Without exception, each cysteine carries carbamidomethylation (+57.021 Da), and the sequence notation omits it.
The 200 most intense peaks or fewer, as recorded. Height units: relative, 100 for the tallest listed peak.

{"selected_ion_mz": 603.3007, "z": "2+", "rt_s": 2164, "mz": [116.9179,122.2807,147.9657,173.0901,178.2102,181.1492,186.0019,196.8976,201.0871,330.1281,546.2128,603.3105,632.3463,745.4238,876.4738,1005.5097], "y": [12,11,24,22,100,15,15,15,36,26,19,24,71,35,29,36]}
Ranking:
1. AEEMLSK[GG]QR: confident, 99%
Modified residues: a diglycine remnant of ubiquitin on K7
Chemical formula: C48H84N16O18S
Precursor mass error: -0.1 ppm
Backbone bonds with an ion: 4 of 8
Species: Homo sapiens
Observed mass: 1204.587 Da
Order taken from the database: A1-E2, S6-R9
Peak identities: a2 at 173.0901; b2 at 201.0871; b3 at 330.1281; y4 at 632.3463; y5 at 745.4238; y6 at 876.4738; y7 at 1005.5097

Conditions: Species sampled: Homo sapiens. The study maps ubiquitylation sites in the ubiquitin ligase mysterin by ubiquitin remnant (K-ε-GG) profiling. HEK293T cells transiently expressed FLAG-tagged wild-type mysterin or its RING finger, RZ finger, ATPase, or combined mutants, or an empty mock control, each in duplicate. Protein cleavage by trypsin. Spectra were recorded on Orbitrap Fusion Lumos using HCD fragmentation.